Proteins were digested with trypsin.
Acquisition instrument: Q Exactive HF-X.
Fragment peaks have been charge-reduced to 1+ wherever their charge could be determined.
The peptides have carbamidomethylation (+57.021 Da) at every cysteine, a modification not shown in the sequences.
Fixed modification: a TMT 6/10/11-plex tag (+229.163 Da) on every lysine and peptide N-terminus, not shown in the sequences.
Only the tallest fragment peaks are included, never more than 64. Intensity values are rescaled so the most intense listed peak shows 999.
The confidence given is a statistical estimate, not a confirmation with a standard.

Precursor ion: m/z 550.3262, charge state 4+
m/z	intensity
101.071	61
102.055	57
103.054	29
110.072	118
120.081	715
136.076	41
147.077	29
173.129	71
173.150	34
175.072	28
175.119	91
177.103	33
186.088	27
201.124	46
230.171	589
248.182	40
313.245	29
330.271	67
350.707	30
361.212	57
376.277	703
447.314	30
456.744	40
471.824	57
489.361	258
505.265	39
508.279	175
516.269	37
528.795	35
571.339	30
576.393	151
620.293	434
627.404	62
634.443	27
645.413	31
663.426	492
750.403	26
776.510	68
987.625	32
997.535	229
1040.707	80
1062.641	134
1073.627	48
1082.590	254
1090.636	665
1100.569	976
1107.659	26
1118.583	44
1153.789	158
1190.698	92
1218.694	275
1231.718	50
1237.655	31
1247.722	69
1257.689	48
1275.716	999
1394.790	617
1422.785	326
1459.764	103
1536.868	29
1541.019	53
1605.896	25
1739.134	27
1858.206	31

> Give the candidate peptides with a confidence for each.
1. MGSDLKQGFISSLK (confidence 99%)

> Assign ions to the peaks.
376.28 is y1; 489.36 is y2; 576.39 is y3; 663.43 is y4; 776.51 is y5; 361.21 is b1; 505.27 is b3; 620.29 is b4; 1090.64 is b6; 1218.69 is b7; 1275.72 is b8; 1422.79 is b9; 645.41 is y4-H2O; 1062.64 is a6; 1190.70 is a7; 1247.72 is a8; 1394.79 is a9; 147.08 is SS-CO internal; 173.13 is IS-CO internal; 175.07 is SS internal; 186.09 is QG internal; 201.12 is IS internal; 101.07 is immonium Q; 120.08 is immonium F; 230.17 is whole tag

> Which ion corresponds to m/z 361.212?
The ion observed at m/z 361.212 is b1. It represents the first residue (M), charge 1+.

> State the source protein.
SEC23-interacting protein (SEC23IP, Q9Y6Y8), residues 866 to 879.